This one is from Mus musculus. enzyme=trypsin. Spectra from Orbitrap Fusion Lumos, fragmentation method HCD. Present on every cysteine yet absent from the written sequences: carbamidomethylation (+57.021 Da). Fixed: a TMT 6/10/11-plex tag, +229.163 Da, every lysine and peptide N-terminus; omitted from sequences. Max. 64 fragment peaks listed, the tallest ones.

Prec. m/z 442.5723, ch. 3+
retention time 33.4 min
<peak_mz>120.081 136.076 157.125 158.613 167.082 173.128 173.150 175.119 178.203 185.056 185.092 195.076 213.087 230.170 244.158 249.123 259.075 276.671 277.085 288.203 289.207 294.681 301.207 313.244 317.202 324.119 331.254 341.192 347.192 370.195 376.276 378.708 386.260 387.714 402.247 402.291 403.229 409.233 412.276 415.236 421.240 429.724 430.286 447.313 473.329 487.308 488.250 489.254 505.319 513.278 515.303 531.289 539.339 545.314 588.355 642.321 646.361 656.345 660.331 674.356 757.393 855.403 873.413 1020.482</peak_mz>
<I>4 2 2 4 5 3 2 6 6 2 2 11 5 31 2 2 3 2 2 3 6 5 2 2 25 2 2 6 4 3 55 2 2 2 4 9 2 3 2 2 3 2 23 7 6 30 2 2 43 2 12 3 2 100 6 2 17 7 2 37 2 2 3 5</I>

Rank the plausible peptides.
SLDEM(ox)EK
Match probability: 99%

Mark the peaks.
tag ion = 230.170; y2-H2O^2 = 244.158; internal EM(ox)-H2O = 259.075; internal EM(ox) = 277.085; a1 = 289.207; b1 = 317.202; y1 = 376.276; a2 = 402.291; b2-H2O = 412.276; prec-CH4SO^3 = 421.240; b2 = 430.286; y2-H2O = 487.308; y2 = 505.319; b3 = 545.314; y3-CH4SO = 588.355; a4 = 646.361; b4-H2O = 656.345; b4 = 674.356; b5-CH4SO = 757.393

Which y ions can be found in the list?
y1 and y2.

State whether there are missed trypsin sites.
It has none.

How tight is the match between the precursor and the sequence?
The expected m/z is 442.5723, making the error 0.0 ppm.

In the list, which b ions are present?
b1, b2, b3 and b4.